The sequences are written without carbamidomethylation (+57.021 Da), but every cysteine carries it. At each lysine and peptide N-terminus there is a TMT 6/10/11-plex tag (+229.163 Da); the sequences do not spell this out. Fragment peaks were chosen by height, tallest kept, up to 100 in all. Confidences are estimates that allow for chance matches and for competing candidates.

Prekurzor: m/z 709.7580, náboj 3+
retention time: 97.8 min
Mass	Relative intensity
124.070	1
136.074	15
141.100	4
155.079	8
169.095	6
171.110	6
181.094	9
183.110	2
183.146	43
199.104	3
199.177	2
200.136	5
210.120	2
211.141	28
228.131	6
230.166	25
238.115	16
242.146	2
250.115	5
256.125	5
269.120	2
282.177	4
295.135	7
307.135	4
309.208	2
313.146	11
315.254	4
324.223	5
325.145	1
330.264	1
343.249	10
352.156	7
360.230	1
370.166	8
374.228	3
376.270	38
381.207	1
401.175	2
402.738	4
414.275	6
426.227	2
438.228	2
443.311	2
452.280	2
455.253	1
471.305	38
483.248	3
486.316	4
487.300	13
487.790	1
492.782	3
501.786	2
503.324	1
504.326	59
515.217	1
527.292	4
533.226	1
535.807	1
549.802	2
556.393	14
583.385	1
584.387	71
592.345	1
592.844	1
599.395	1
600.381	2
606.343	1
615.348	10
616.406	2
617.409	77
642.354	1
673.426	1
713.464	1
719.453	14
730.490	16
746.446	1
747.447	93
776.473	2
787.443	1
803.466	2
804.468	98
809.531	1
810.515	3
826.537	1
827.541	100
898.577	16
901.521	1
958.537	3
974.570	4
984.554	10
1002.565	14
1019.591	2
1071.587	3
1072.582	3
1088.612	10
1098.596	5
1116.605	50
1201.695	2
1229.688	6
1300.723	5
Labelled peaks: y1+ at 376.270; y2+ at 504.326; y3+ at 617.409; y3++ at 309.208; y4+ at 730.490; y5+ at 827.541; y5++ at 414.275; y6+ at 898.577; b1+ at 343.249; b2+ at 471.305; b3+ at 584.387; b4+ at 747.447; b5+ at 804.468; b6+ at 901.521; b7+ at 1002.565; b8+ at 1116.605; b9+ at 1229.688; b10+ at 1300.723; y2-H2O+ at 486.316; y2-NH3+ at 487.300; y3-H2O+ at 599.395; y3-NH3+ at 600.381; y4-NH3+ at 713.464; y5-NH3+ at 810.515; b5-NH3+ at 787.443; b7-H2O+ at 984.554; b8-H2O+ at 1098.596; a1+ at 315.254; a2+ at 443.311; a3+ at 556.393; a4+ at 719.453; a5+ at 776.473; a7+ at 974.570; a8+ at 1088.612; a9+ at 1201.695; internal AP-CO at 141.100; internal GP at 155.079; internal AP at 169.095; internal PT-CO at 171.110; internal PT-H2O at 181.094; internal PI-CO at 183.146; internal PT at 199.104; internal NI-CO at 200.136; internal PI at 211.141; internal NI at 228.131; internal GPT-H2O at 238.115; internal QL at 242.146; internal GPT at 256.125; internal IAP at 282.177; internal PTN-H2O at 295.135; internal PTN at 313.146; internal PII at 324.223; internal GPTN at 370.166; internal PTNI at 426.227; internal PIIQ at 452.280; Y immonium at 136.074; whole tag at 230.166
Assignment: LQLYGPTNIAPIIQK
Est. probability: 0.99
Modifications: only the fixed ones | Molecular formula: C94[13C]8H169N21[15N]2O25 | Monoisotopic mass: 2126.2869 Da | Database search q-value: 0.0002 | Precursor neutral mass: 2126.252 Da | Residues the ladder does not order: none

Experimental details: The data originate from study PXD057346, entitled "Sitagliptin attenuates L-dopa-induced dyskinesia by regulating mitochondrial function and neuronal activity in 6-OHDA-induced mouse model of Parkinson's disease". The sample comes from Mus musculus. Recorded for this sample: run type: fraction series; material: striatum; mixed conditions: vehicle + L-dopa and sitagliptin + L-dopa; fraction: fraction 07. Protease for the digest: trypsin. Run on Orbitrap Exploris 240, fragmented with HCD.